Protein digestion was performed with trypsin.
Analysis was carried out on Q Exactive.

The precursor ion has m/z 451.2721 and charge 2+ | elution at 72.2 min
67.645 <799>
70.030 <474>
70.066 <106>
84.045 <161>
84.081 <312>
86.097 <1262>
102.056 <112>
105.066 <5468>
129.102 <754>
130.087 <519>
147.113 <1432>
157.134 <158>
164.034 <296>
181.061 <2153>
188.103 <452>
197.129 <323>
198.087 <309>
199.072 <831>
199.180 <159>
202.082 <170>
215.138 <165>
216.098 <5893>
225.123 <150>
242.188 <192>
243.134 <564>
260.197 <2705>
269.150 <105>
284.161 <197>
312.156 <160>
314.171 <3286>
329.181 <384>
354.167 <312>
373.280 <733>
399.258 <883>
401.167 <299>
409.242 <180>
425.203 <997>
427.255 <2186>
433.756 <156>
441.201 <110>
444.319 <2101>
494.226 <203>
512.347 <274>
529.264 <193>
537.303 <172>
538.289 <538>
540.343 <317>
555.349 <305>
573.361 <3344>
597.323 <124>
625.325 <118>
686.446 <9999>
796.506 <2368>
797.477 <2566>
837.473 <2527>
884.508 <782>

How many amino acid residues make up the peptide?
8 residues.

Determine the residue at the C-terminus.
Lysine [K].

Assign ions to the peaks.
147.113 y1 +K, 260.197 y2 +I, 373.280 y3 +I, 444.319 y4 +A, 573.361 y5 +E, 686.446 y6 +L, 216.098 b2 +SQ, 329.181 b3 +L, 529.264 b5 +EA, 129.102 y1-H2O, 130.087 y1-NH3, 242.188 y2-H2O, 555.349 y5-H2O, 797.477 y7-NH3, 198.087 b2-H2O, 199.072 b2-NH3, 312.156 b3-NH3, 441.201 b4-NH3, 625.325 b6-NH3, 188.103 a2, 215.138 internal-LE-CO, 225.123 internal-LE-H2O, 243.134 internal-LE, 314.171 internal-LEA, 427.255 internal-LEAI, 84.045 imm E-H2O, 84.081 imm K-NH3, 86.097 imm L/I, 102.056 imm E

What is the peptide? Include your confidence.
1. SQLEAIIK (firm)

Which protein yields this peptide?
Universal stress protein F (uspF, P67091, Salmonella typhimurium), residues 70 to 77; the same sequence is also encoded elsewhere (other genes: 3).

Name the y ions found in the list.
y1, y2, y3, y4, y5 and y6.

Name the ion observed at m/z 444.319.
That's y4 at m/z 444.319, in other words the last 4 residues (AIIK), charge 1+.